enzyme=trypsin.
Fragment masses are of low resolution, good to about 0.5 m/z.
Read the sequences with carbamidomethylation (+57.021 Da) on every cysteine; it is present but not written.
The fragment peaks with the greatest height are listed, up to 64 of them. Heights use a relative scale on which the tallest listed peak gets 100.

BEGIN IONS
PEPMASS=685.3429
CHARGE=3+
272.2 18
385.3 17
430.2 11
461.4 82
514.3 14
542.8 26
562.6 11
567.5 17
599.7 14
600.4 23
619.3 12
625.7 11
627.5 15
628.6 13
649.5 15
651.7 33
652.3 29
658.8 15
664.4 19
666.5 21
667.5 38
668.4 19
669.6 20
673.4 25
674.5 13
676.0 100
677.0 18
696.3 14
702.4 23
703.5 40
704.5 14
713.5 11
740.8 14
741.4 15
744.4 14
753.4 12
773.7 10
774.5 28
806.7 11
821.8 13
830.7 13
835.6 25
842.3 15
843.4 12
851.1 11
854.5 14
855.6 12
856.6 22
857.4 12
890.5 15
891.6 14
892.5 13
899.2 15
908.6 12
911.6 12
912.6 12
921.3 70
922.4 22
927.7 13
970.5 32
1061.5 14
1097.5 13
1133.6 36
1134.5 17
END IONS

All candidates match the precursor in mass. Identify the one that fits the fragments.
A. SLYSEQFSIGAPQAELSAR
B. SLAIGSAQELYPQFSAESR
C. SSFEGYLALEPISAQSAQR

Which one? B, SLAIGSAQELYPQFSAESR. The b and y ion matches total 4 for A, 15 for B and 5 for C.

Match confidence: 0.99
Matched peaks:
y8++: 461.4
y8: 921.3
b11: 1133.6
b10: 970.5
y9++: 542.8
y15++: 835.6
b7: 600.4
y8 13C: 922.4
b3: 272.2
b4: 385.3
b11++: 567.5
b11 13C: 1134.5
y6: 696.3
y10++: 599.7
y17++: 927.7
b14++: 753.4